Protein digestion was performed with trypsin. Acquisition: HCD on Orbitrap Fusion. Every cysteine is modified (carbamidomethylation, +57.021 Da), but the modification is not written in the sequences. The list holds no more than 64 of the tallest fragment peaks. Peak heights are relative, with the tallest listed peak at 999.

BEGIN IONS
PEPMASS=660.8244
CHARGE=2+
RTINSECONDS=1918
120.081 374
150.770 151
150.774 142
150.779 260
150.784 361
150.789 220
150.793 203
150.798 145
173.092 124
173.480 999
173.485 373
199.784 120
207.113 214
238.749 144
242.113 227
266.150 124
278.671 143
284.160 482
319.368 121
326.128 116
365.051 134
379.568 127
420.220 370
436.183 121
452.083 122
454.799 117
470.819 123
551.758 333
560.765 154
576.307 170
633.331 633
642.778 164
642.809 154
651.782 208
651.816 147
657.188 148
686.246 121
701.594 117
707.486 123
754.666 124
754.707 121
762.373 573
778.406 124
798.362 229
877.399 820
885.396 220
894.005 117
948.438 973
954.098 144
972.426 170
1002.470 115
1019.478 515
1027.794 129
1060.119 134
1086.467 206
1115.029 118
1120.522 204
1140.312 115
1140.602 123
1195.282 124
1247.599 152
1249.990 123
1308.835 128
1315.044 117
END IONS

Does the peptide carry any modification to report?
No, there is none to report.

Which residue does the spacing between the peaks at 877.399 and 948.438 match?
For a gap of 71.039, the match is alanine (A), with residue mass 71.037.

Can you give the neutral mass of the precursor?
1319.634 Da, from (m/z − 1.00728) × 2.

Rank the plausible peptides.
LSTAADEGGVSTGR
How sure: 0.99

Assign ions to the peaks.
284.160 (b3-H2O+) | 420.220 (y4+) | 551.758 (y12-H2O++) | 560.765 (y12++) | 576.307 (y6+) | 633.331 (y7+) | 651.816 (p-H2O++) | 762.373 (y8+) | 877.399 (y9+) | 948.438 (y10+) | 1019.478 (y11+) | 1120.522 (y12+)

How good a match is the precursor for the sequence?
Referenced to the computed m/z of 660.8231, the error is +1.9 ppm.

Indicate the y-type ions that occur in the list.
y4, y6, y7, y8, y9, y10, y11 and y12.